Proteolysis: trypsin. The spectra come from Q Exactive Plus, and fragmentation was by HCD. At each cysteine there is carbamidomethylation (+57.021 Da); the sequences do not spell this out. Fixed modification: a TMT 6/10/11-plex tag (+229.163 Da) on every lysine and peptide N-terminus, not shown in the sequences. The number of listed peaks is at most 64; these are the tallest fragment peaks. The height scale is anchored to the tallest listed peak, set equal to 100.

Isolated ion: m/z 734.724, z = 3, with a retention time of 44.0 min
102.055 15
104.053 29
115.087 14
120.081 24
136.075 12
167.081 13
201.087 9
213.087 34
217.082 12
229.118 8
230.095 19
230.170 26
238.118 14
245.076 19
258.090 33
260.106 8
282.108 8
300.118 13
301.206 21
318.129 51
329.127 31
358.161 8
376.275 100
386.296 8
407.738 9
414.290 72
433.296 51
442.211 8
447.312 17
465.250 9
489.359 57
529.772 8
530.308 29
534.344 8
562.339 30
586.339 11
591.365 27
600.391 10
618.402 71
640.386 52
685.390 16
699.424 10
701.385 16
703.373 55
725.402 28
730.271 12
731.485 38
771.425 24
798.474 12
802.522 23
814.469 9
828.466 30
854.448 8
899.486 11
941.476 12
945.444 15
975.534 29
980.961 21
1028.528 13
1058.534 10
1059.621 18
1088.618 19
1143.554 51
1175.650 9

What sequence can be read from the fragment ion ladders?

Neutral precursor mass: 2201.150 Da, from m/z 734.724 at charge 3+.

From a start of water plus a proton (19.018), the y ions read from the C-terminal end:
y1 376.275: +357.257 = K(+229.16)
y2 489.359: +113.084 = L/I
y3 618.402: +129.043 = E
y4 731.485: +113.083 = L/I
y5 802.522: +71.037 = A
Whole peptide (MH+) minus the last y ion: 1399.64 = residues not identified by this step

b series read N-terminus first; origin at a proton (1.007):
b1 301.206: +300.199 = A with the terminal +229.16
b2 414.290: +113.084 = L/I
b4 640.386: +226.096 = a gap that may be E + P (this step gives no order)
b5 771.425: +131.039 = M
b6 899.486: +128.061 = Q
b7 1028.528: +129.042 = E
b8 1143.554: +115.026 = D

Given the precursor mass, the b ion at 1143.554 and the y ion at 802.522 break bonds that are 257.09 apart: a gap that may be C(+57.02) + P, or E + Q (this step gives no order)

From these steps alone: AL[226.096 Da]MQED[257.09 Da]ALELK. L = Leu or Ile.

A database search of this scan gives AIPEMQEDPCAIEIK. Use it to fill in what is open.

- PE: calculated 226.095, observed 226.096
- PC[+57.0215]: calculated 257.083, observed 257.09
The whole peptide comes to 2201.148 Da, against 2201.150 measured.

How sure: 99%
Ions assigned:
* 102.055 = E immonium
* 104.053 = M immonium
* 213.087 = int(DP)
* 217.082 = int(ED-CO)
* 230.095 = int(PC-CO)
* 230.170 = cleaved tag
* 245.076 = int(ED)
* 258.090 = int(PC)
* 260.106 = int(MQ)
* 301.206 = b1
* 329.127 = int(PCA)
* 376.275 = y1
* 386.296 = a2
* 414.290 = b2
* 442.211 = int(PCAI)
* 489.359 = y2
* 530.308 = y7++
* 600.391 = y3-H2O
* 618.402 = y3
* 640.386 = b4
* 730.271 = int(PEMQED)
* 731.485 = y4
* 771.425 = b5
* 802.522 = y5
* 899.486 = b6
* 1028.528 = b7
* 1143.554 = b8
Probable second peptide in the scan: AM[+15.9949]GPVIDEMASEYEGK/3 at m/z 734.37, with y2 433.296, y3 562.339, b5 701.385, y4 725.402, b6 814.469, y5 854.448, y6 941.476, b8 1058.534